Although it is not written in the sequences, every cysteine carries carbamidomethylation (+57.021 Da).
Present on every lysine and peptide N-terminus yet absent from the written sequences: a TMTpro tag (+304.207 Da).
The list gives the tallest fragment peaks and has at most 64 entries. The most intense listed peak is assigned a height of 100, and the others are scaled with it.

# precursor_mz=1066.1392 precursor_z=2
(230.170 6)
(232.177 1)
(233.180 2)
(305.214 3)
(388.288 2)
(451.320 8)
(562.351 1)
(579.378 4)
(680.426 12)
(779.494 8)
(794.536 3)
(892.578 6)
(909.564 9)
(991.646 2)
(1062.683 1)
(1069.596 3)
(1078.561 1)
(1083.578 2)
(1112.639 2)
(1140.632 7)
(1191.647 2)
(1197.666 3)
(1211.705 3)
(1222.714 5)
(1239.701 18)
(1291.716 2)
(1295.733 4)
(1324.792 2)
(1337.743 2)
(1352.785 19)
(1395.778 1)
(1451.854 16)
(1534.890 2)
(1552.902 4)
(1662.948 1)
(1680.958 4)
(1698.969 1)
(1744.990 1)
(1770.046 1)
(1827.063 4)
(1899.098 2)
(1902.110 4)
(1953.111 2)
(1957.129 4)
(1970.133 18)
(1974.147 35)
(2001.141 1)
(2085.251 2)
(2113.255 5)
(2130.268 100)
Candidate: GKDCAVIVTQK
Certainty: secure, 99%
Not ruled out: none found
Modified residues: only the fixed ones; Matched intensity: 41%; Species: Rattus norvegicus
Fragment annotation:
305.21 whole tag
451.32 y1
562.35 y2-NH3
579.38 y2
680.43 y3
779.49 y4
794.54 b2
892.58 y5
909.56 b3
991.65 y6
1062.68 y7
1069.60 b4
1112.64 a5
1140.63 b5
1211.71 a6
1222.71 y8
1239.70 b6
1324.79 a7
1337.74 y9
1352.79 b7
1451.85 b8
1534.89 b9-H2O
1552.90 b9
1662.95 b10-H2O
1680.96 b10
1770.05 y10

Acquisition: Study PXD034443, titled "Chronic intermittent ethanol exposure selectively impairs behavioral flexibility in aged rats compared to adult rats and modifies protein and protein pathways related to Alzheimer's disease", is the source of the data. Organism: Rattus norvegicus. Sample conditions: material: hippocampus; time: young adult (8 weeks old at start); tmt mix: ethanol gavage and water gavage rats; fraction: 11. Digestion of the proteins employed trypsin. For these measurements the instrument was Q Exactive HF.